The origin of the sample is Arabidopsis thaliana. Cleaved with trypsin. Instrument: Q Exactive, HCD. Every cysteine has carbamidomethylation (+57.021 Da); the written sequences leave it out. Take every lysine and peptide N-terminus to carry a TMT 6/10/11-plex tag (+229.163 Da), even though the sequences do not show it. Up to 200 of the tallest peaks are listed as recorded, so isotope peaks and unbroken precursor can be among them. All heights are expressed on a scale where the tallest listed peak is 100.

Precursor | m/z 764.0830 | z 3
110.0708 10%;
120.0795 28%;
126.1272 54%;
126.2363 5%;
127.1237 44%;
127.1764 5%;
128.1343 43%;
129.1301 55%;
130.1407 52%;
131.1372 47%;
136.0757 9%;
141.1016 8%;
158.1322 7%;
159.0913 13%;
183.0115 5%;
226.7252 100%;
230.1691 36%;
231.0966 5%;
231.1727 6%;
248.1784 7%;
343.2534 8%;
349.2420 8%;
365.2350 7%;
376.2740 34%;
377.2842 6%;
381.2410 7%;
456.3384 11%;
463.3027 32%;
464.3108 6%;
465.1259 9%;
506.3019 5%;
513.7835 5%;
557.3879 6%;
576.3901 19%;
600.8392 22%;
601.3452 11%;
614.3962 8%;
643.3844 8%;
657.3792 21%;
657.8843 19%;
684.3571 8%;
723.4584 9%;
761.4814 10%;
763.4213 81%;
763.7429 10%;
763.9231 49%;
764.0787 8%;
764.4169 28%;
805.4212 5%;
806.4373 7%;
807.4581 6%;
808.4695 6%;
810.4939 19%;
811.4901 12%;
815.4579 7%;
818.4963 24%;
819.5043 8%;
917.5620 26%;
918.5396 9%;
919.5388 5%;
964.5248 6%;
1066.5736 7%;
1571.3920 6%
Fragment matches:
376.2740,y1 +K
463.3027,y2 +S
576.3901,y3 +L
723.4584,y4 +F
810.4939,y5 +S
343.2534,b1 +L
456.3384,b2 +L
557.3879,b3 +T
614.3962,b4 +G
761.4814,b5 +F
818.4963,b6 +G
917.5620,b7 +V
764.0787,prec^3+
465.1259,internal M[+15.9949]SDD
120.0795,immonium F
230.1691,cleaved tag
126.1272,reporter ion
127.1237,reporter ion
128.1343,reporter ion
129.1301,reporter ion
130.1407,reporter ion
131.1372,reporter ion
231.1727,cleaved tag M+1
377.2842,y1 M+1
464.3108,y2 M+1
811.4901,y5 M+1
819.5043,b6 M+1
Top candidate: LLTGFGVM[+15.9949]SDDVSFLSK - firm
Molecular formula: C98[13C]8H170N20[15N]2O31S | Error: -2.6 ppm | Matched intensity: 54% | Backbone bonds with an ion: 12 of 16 | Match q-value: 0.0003 | Precursor neutral mass: 2289.227 Da